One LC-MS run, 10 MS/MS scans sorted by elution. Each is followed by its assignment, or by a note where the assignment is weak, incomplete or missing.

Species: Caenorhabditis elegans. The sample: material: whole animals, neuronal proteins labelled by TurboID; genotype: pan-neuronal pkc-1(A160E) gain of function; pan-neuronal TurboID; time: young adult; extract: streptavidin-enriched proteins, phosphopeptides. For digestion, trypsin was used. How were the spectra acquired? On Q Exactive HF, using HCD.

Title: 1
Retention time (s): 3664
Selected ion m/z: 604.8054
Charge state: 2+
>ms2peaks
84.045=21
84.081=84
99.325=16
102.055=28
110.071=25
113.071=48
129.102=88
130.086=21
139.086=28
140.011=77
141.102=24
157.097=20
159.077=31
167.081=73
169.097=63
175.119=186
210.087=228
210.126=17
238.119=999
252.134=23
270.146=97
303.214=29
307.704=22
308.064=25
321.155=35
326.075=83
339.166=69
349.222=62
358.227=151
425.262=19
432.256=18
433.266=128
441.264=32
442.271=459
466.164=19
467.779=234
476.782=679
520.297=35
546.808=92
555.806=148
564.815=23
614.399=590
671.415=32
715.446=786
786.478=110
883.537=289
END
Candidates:
#1 ASS(+79.97)PATPTLKR 0.99
Formula: C48H86N15O19P | Monoisotopic mass: 1207.5962 Da | Taxon: Caenorhabditis elegans
What each peak is: 84.081 -> Imm-K-NH3, 141.102 -> int. PA-CO, 159.077 -> b2+, 169.097 -> int. PA, 175.119 -> y1+, 252.134 -> int. PAT-H2O, 270.146 -> int. PAT, 303.214 -> y2+, 307.704 -> y5++, 308.064 -> b3-H2O+, 326.075 -> b3+, 349.222 -> y6-H2O++, 358.227 -> y6++, 433.266 -> y8-H2O++, 442.271 -> y8++, 476.782 -> y9-H3PO4++, 520.297 -> y10-H3PO4++, 614.399 -> y5+, 715.446 -> y6+, 786.478 -> y7+, 883.537 -> y8+

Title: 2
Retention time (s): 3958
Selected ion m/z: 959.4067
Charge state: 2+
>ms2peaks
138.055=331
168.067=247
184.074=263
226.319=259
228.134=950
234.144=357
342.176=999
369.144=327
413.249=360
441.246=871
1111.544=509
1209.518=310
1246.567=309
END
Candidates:
#1 LNNVST(+79.97)PSGS(+79.97)LHTSESK 0.20
#2 LNNVST(+79.97)PSGSLHT(+79.97)SESK 0.20
#3 LNNVST(+79.97)PSGSLHTS(+79.97)ESK 0.15
#4 LNNVST(+79.97)PS(+79.97)GSLHTSESK 0.10
#5 another sequence or form 0.35
The site of the modification is ambiguous.
What each peak is (top candidate): 228.134 -> b2+, 234.144 -> y2+, 342.176 -> b3+, 413.249 -> a4+, 441.246 -> b4+, 1111.544 -> y11-H3PO4+, 1209.518 -> y11+

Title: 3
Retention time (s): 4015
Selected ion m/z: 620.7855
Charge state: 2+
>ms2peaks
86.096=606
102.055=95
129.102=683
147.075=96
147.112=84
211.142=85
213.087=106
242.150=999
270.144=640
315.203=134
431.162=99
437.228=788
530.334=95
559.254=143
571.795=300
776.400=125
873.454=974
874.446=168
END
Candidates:
#1 S(+79.97)SLPDMSKPAK 0.50
#2 SS(+79.97)LPDMSKPAK 0.45
The site of the modification is ambiguous.
Taxon: Caenorhabditis elegans
What each peak is (top candidate): 86.096 -> Imm-L/I, 129.102 -> y1-H2O+, 147.112 -> y1+, 213.087 -> int. PD, 270.144 -> b3-H3PO4+, 315.203 -> y3+, 431.162 -> int. PDMS, 437.228 -> y8++, 530.334 -> y5+, 559.254 -> int. PDMSK, 571.795 -> precursor-H3PO4++, 776.400 -> y7+, 873.454 -> y8+

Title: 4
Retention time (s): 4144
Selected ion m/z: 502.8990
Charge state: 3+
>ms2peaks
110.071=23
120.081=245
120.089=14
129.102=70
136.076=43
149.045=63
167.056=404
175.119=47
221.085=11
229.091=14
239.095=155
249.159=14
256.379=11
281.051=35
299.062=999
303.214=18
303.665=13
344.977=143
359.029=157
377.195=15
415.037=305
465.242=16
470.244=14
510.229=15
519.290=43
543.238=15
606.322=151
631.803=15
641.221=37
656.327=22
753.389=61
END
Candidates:
#1 KES(+79.97)TDIFSSEKR 0.65
#2 KEST(+79.97)DIFSSEKR 0.35
The site of the modification is ambiguous.
Taxon: Caenorhabditis elegans
What each peak is (top candidate): 120.081 -> Imm-F, 175.119 -> y1+, 303.214 -> y2+, 303.665 -> y5++, 377.195 -> y6++, 470.244 -> precursor-H3PO4+++, 519.290 -> y4+, 543.238 -> b5-H3PO4+, 606.322 -> y5+, 641.221 -> b5+, 656.327 -> b6-H3PO4+, 753.389 -> y6+

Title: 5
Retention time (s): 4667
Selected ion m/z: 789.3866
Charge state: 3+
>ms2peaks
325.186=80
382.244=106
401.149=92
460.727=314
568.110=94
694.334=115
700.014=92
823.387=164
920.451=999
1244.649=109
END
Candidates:
#1 KLAS(+79.97)PDSQKSPNLPPSDYVSR 0.35
#2 KLASPDSQKS(+79.97)PNLPPSDYVSR 0.20
#3 another sequence or form 0.45
The site of the modification is ambiguous.
What each peak is (top candidate): 325.186 -> int. PNL, 382.244 -> b4-H3PO4+, 460.727 -> y8++, 823.387 -> y7+, 920.451 -> y8+, 1244.649 -> y11+

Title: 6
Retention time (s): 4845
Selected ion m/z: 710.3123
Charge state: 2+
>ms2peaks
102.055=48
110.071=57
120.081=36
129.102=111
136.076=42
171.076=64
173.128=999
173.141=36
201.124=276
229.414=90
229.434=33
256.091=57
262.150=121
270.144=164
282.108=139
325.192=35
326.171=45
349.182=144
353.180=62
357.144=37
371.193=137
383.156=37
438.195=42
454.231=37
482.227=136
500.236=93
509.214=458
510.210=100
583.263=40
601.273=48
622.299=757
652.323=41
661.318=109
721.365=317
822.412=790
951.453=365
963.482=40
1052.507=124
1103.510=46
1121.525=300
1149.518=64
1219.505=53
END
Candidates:
#1 SIS(+79.97)TETVIC(+57.02)SSR 0.99
Formula: C53H95N16O25PS | Monoisotopic mass: 1418.6113 Da | Taxon: Caenorhabditis elegans
What each peak is: 102.055 -> Imm-E, 173.128 -> a2+, 201.124 -> b2+, 262.150 -> y2+, 270.144 -> b3-H3PO4+, 349.182 -> y3+, 371.193 -> b4-H3PO4+, 500.236 -> b5-H3PO4+, 509.214 -> y4+, 622.299 -> y5+, 661.318 -> precursor-H3PO4++, 721.365 -> y6+, 822.412 -> y7+, 951.453 -> y8+, 1052.507 -> y9+, 1121.525 -> y10-H3PO4+, 1219.505 -> y10+

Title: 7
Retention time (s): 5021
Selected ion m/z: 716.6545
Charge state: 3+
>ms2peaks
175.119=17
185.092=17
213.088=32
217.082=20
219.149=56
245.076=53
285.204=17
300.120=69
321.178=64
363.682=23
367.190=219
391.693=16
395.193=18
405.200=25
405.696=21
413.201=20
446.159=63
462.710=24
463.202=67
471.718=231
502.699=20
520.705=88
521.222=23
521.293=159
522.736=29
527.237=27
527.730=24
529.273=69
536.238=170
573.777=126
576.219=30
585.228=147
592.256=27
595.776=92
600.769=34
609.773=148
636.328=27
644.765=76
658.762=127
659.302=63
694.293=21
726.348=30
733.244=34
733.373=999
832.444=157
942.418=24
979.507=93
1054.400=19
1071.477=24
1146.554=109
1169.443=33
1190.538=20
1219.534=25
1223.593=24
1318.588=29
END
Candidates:
#1 KREDS(+79.97)QTDEFVPDSLSSK 0.90
#2 KREDSQT(+79.97)DEFVPDSLSSK 0.05
The site of the modification is ambiguous.
Formula: C86H139N24O38P | Monoisotopic mass: 2146.9420 Da | Taxon: Caenorhabditis elegans
What each peak is (top candidate): 185.092 -> int. PD-CO, 213.088 -> int. PD, 217.082 -> int. TD, 245.076 -> int. ED, 285.204 -> b2+, 300.120 -> int. PDS, 321.178 -> y3+, 363.682 -> b6-H3PO4++, 367.190 -> y7++, 413.201 -> int. PDSL, 471.718 -> b8-H3PO4++, 520.705 -> b8++, 521.293 -> y5+, 529.273 -> b4+, 536.238 -> b9-H3PO4++, 576.219 -> b9-H2O++, 585.228 -> b9++, 609.773 -> b10-H3PO4++, 636.328 -> y6+, 658.762 -> b10++, 659.302 -> b11-H3PO4++, 726.348 -> b6-H3PO4+, 733.373 -> y7+, 832.444 -> y8+, 942.418 -> b8-H3PO4+, 979.507 -> y9+, 1071.477 -> b9-H3PO4+, 1169.443 -> b9+, 1223.593 -> y11+

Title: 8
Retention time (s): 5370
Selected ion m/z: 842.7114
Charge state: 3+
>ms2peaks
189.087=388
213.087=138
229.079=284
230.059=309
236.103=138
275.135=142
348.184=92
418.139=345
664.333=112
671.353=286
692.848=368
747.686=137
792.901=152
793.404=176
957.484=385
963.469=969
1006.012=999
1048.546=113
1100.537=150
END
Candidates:
#1 TSS(+79.97)C(+57.02)PDITSLGLNHPTTSAASSGGK 0.65
#2 TS(+79.97)SC(+57.02)PDITSLGLNHPTTSAASSGGK 0.15
#3 T(+79.97)SSC(+57.02)PDITSLGLNHPTTSAASSGGK 0.05
The site of the modification is ambiguous.
Taxon: Caenorhabditis elegans
What each peak is (top candidate): 189.087 -> b2+, 213.087 -> int. PD, 348.184 -> y4+, 418.139 -> b4-H3PO4+, 664.333 -> y8+, 692.848 -> y15++, 792.901 -> y17++, 793.404 -> y17++ 13C, 957.484 -> y20++, 963.469 -> y11+, 1006.012 -> y21++, 1100.537 -> y12+

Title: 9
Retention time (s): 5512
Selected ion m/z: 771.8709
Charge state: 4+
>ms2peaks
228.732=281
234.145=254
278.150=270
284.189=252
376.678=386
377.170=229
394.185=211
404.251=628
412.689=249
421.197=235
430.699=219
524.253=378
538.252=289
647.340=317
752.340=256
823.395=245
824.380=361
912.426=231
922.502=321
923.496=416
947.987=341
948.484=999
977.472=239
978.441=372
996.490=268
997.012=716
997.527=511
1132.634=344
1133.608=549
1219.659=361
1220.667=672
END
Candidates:
#1 QQHFTQAAT(+79.97)PPPTNHESPLYLQNGLSK 0.85
#2 another sequence or form 0.15
Formula: C133H203N38O45P | Monoisotopic mass: 3083.4502 Da | Taxon: Caenorhabditis elegans
What each peak is: 234.145 -> y2+, 376.678 -> b6-H2O++, 377.170 -> b6-NH3++, 394.185 -> b3+, 404.251 -> y4+, 412.689 -> b7-NH3++, 421.197 -> b7++, 752.340 -> b6-H2O+, 823.395 -> b7-H2O+, 824.380 -> b7-NH3+, 912.426 -> b8+, 922.502 -> y8+, 947.987 -> y17++, 1132.634 -> y10+, 1219.659 -> y11+

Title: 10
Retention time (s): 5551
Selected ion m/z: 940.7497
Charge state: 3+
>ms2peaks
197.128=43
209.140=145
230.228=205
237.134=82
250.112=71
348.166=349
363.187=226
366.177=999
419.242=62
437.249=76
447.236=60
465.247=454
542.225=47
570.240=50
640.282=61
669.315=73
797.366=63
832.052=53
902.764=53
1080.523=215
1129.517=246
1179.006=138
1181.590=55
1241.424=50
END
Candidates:
#1 EVHVPVEEDVQIS(+79.97)PVHS(+79.97)ETSVSEK 0.25
#2 EVHVPVEEDVQIS(+79.97)PVHSETS(+79.97)VSEK 0.15
#3 EVHVPVEEDVQIS(+79.97)PVHSET(+79.97)SVSEK 0.15
#4 another sequence or form 0.45
The site of the modification is ambiguous.
What each peak is (top candidate): 197.128 -> int. VP, 209.140 -> int. VH-CO, 237.134 -> int. VH, 348.166 -> b3-H2O+, 363.187 -> y3+, 366.177 -> b3+, 437.249 -> a4+, 447.236 -> b4-H2O+, 465.247 -> b4+, 542.225 -> y9++, 570.240 -> int. PVEED, 640.282 -> y11++, 1129.517 -> y20-H3PO4++, 1181.590 -> y11-H3PO4+